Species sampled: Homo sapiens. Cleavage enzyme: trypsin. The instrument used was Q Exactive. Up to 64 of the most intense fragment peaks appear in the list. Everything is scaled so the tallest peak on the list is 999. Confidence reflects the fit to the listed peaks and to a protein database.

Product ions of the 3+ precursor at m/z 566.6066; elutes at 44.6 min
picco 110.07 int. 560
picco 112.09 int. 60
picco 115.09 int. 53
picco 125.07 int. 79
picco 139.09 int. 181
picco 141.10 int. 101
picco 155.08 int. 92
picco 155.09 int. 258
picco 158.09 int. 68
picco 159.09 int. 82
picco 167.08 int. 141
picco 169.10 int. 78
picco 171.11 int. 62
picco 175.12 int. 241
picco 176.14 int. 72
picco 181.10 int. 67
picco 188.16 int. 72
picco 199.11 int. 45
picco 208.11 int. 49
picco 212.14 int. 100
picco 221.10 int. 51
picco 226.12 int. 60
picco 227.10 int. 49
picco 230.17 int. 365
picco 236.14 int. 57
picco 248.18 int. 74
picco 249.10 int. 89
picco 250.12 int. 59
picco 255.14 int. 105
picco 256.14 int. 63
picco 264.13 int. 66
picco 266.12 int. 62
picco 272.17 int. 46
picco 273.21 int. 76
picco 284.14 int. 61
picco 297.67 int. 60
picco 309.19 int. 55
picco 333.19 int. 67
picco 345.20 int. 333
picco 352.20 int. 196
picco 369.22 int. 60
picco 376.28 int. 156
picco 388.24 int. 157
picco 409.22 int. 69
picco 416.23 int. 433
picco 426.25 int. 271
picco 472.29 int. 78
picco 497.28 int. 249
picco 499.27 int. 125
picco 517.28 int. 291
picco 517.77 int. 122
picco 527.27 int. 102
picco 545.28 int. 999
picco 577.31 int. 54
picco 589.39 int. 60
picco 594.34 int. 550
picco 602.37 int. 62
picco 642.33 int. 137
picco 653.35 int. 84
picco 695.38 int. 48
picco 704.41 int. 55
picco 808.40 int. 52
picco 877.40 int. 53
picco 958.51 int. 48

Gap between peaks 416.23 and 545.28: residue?
The residue mass of glutamate (E) is 129.04, which matches the gap of 129.05.

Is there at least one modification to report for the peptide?
Yep: a TMT 6/10/11-plex tag on the N-terminus and phosphorylation on S6.

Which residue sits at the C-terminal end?
Arginine (R)

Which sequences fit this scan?
[TMT6plex]-DAEPPS[Phospho]PTPAGPPR [0.90]; or [TMT6plex]-DAEPPSPT[Phospho]PAGPPR [0.05]

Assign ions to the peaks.
112.09	Imm-R-NH3
141.10	PA-CO internal
155.08	GP internal
158.09	y(1)-NH3
169.10	PA internal
171.11	PT-CO internal
175.12	y(1)
181.10	PT-H2O internal
199.11	PT internal
226.12	PAG internal
227.10	EP internal
230.17	intact tag
255.14	y(2)-NH3
272.17	y(2)
297.67	y(6)++
345.20	b(1)
352.20	y(3)-NH3
369.22	y(3)
388.24	a(2)
409.22	y(4)-NH3
416.23	b(2)
426.25	y(4)
497.28	y(5)
517.28	a(3)
527.27	b(3)-H2O
545.28	b(3)
577.31	y(6)-NH3
594.34	y(6)
642.33	b(4)
695.38	y(7)
808.40	b(6)-H3PO4
958.51	y(10)-H3PO4

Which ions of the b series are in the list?
b1, b2, b3 and b4.

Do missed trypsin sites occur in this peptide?
Missed cleavages: none.